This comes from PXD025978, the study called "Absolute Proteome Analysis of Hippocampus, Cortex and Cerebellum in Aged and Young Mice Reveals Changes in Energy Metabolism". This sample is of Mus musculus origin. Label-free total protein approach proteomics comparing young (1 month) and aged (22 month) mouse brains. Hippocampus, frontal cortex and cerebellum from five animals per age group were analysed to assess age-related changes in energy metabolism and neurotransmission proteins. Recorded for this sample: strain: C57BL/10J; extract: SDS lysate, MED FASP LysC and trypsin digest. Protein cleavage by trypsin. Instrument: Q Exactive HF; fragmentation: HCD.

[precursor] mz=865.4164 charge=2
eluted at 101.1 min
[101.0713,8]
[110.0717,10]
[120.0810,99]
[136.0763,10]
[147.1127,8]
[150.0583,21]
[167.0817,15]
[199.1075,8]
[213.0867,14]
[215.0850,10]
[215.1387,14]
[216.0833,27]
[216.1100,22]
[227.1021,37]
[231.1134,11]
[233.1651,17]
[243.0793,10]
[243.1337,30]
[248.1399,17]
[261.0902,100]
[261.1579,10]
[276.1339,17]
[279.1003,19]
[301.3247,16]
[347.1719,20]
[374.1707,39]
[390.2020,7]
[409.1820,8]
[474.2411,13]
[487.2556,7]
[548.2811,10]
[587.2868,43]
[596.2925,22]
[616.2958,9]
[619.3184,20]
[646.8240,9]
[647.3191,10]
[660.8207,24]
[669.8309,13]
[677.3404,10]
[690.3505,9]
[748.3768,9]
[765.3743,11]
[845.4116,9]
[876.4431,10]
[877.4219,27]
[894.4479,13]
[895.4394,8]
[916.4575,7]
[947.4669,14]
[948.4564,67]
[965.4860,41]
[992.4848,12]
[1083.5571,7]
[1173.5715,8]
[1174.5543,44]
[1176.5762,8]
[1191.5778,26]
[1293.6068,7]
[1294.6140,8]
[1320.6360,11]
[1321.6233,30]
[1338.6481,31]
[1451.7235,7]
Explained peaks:
| m/z | ion |
|---|---|
| 150.0583 | y1 +M |
| 279.1003 | y2 +E |
| 276.1339 | b2 +QF |
| 347.1719 | b3 +A |
| 894.4479 | b8 |
| 965.4860 | b9 +A |
| 1191.5778 | b11 +PE |
| 596.2925 | b11^2+ |
| 1338.6481 | b12 +F |
| 669.8309 | b12^2+ |
| 1451.7235 | b13 +I |
| 261.0902 | y2-H2O |
| 374.1707 | y3-H2O |
| 677.3404 | b6-NH3 |
| 748.3768 | b7-NH3 |
| 876.4431 | b8-H2O |
| 877.4219 | b8-NH3 |
| 947.4669 | b9-H2O |
| 948.4564 | b9-NH3 |
| 474.2411 | b9-H2O^2+ |
| 1173.5715 | b11-H2O |
| 1174.5543 | b11-NH3 |
| 587.2868 | b11-H2O^2+ |
| 1320.6360 | b12-H2O |
| 1321.6233 | b12-NH3 |
| 660.8207 | b12-H2O^2+ |
| 101.0713 | a1 |
| 248.1399 | a2 |
| 199.1075 | internal PE-CO |
| 215.1387 | internal IE-CO |
| 227.1021 | internal PE |
| 233.1651 | internal FI-CO |
| 243.1337 | internal IE |
| 261.1579 | internal FI |
| 390.2020 | internal EFI |
| 409.1820 | internal HAEA |
| 487.2556 | internal PEFI |
| 548.2811 | internal PIHAE |
| 616.2958 | internal PEFIE |
| 619.3184 | internal PIHAEA |
| 110.0717 | imm H |
| 120.0810 | imm F |
Proposed peptides:
1. QFAPIHAEAPEFIEM	0.99
Precursor error: +0.1 ppm
Matched intensity: 80%
Backbone bonds with an ion: 8 of 14
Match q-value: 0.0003
Protein match: ATP synthase F(1) complex catalytic subunit beta, mitochondrial (Atp5f1b, P56480)
Location: 162-176
Neutral mass: 1728.818 Da
Specificity: one end was not made by the enzyme
Residues whose order the peaks leave open: Q1-F2, P4-E8, P10-E11